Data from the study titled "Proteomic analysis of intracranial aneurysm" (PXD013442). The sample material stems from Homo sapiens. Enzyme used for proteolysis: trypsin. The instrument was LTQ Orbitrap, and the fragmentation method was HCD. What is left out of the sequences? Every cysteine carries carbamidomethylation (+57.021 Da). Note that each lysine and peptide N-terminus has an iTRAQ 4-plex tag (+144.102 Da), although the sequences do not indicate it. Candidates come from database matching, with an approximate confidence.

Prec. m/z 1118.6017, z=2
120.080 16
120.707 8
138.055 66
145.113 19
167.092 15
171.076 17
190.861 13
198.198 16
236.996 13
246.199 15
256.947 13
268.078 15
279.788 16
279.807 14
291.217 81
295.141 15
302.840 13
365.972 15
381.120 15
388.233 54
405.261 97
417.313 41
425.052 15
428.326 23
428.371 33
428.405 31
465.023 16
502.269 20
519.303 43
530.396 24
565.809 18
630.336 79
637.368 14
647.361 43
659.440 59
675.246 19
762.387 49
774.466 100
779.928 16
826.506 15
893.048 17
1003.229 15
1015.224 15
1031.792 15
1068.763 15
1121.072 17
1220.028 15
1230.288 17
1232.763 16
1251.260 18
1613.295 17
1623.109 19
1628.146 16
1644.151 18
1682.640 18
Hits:
#1 KLEDEILVMDDQNNK: 0.99
Error: +4.8 ppm
Bond coverage: 9 of 14
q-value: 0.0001
Taxon: Homo sapiens
Neutral mass: 2235.189 Da
Stretches of unproven order: E5-D10
Fragment annotation: 774.466 b4; 405.261 y2; 291.217 y1; 630.336 y4-NH3; 659.440 b3; 388.233 y2-NH3; 762.387 y5; 647.361 y4; 519.303 y3; 417.313 b1; 530.396 b2; 502.269 y3-NH3